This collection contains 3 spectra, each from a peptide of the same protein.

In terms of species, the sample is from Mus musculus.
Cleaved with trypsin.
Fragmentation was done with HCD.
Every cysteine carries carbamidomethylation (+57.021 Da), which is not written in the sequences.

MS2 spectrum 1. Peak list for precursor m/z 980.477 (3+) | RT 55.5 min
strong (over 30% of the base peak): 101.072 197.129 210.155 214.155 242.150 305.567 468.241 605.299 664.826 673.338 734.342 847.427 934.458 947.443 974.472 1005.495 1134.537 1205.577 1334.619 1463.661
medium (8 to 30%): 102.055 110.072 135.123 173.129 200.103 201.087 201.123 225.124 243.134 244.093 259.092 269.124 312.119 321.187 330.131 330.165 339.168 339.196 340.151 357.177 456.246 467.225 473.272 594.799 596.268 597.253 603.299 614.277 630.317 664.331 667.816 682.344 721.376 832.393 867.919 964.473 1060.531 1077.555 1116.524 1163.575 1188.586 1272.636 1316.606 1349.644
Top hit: QIDQEK(+6)SELQASLEEAEASLEHEEGK(+6)
Assignment confidence: 99%
Identified fragments: y2 210.155, y3 339.196, y4 468.241, y5 605.299, y6 734.342, y7 847.427, y8 934.458, y9 1005.495, y10 1134.537, y11 1205.577, y12 1334.619, y12²⁺ 667.816, y13 1463.661, y15²⁺ 832.393, y21²⁺ 1163.575, y24²⁺ 1349.644, b2 242.150, b3 357.177, b5 614.277, b8 964.473, b9 1077.555, b12²⁺ 682.344, y1-H2O 135.123, y3-H2O 321.187, y10-H2O 1116.524, y12-H2O 1316.606, b2-NH3 225.124, b3-H2O 339.168, b3-NH3 340.151, b4-H2O 467.225, b5-H2O 596.268, b5-NH3 597.253, b8-NH3 947.443, b9-NH3 1060.531, b10-NH3 1188.586, b10-NH3²⁺ 594.799, b11-NH3²⁺ 630.317, b12-H2O²⁺ 673.338, a1 101.072, a2 214.155, prec-H2O³⁺ 974.472, int. SL-CO 173.129, int. QA 200.103, int. EA 201.087, int. SL 201.123, int. EL 243.134, int. DQ 244.093, int. EE 259.092, int. EEA-H2O 312.119, int. EEA 330.131, int. SEL 330.165, immonium E 102.055, immonium H 110.072

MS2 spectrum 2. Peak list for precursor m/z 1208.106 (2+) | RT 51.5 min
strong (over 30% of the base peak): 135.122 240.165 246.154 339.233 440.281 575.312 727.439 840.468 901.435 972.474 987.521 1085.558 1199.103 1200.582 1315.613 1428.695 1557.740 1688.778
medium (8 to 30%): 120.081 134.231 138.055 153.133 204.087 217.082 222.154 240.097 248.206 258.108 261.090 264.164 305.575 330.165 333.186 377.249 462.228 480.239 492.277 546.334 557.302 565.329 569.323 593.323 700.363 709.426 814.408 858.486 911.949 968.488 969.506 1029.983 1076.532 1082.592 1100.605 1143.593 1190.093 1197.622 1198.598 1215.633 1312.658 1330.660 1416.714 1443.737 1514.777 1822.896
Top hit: EK(+6)SELK(+6)MEIDDLASNMETVSK(+6)
Assignment confidence: 99%
Identified fragments: y1 153.133, y2 240.165, y3 339.233, y4 440.281, y5 569.323, y6 700.363, y7 814.408, y8 901.435, y9 972.474, y10 1085.558, y11 1200.582, y12 1315.613, y13 1428.695, y14 1557.740, y15 1688.778, y16 1822.896, y16²⁺ 911.949, y17²⁺ 968.488, y19²⁺ 1076.532, y20²⁺ 1143.593, b2 264.164, b4 480.239, b5 593.323, b6 727.439, b7 858.486, b8 987.521, b9 1100.605, b10 1215.633, b11 1330.660, b12 1443.737, b13 1514.777, y1-H2O 135.122, y2-H2O 222.154, b2-H2O 246.154, b3-H2O 333.186, b4-H2O 462.228, b5-H2O 575.312, b6-H2O 709.426, b7-H2O 840.468, b8-H2O 969.506, b9-H2O 1082.592, b10-H2O 1197.622, b10-NH3 1198.598, b11-H2O 1312.658, b18-H2O²⁺ 1029.983, a5 565.329, prec-H2O²⁺ 1199.103, int. SE 217.082, int. LK(+6) 248.206, int. ME 261.090, int. SEL 330.165, int. ELK(+6) 377.249

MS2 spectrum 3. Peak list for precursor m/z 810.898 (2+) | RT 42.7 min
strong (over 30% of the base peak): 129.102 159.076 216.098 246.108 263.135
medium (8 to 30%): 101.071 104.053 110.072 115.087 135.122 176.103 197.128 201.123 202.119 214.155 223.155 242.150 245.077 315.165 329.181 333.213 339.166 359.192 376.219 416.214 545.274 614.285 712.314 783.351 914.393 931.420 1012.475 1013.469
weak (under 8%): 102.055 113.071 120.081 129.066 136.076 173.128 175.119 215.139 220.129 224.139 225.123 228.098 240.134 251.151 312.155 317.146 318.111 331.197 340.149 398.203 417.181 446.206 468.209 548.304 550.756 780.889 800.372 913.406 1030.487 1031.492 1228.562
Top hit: QLDEKDAMVSQLSR(cit)
Assignment confidence: 90%
Identified fragments: y1 176.103, y2 263.135, y3 376.219, b2 242.150, b7 800.372, b8 931.420, b9 1030.487, y1-NH3 159.076, y2-NH3 246.108, y3-NH3 359.192, b2-H2O 224.139, b2-NH3 225.123, b3-H2O 339.166, b3-NH3 340.149, b4-H2O 468.209, b6-NH3 712.314, b7-NH3 783.351, b8-H2O 913.406, b8-NH3 914.393, b9-H2O 1012.475, b9-NH3 1013.469, b10-NH3²⁺ 550.756, b11-H2O²⁺ 614.285, a1 101.071, a2 214.155, a3 329.181, int. LS-CO 173.128, int. LS 201.123, int. SQ 216.098, int. DE 245.077, int. KDA 315.165, int. DAM 318.111, int. SQLS 416.214, int. DAMV 417.181, int. KDAM 446.206, immonium E 102.055, immonium M 104.053, b9 13C 1031.492

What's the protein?
Myosin-4 (Myh4, Q5SX39).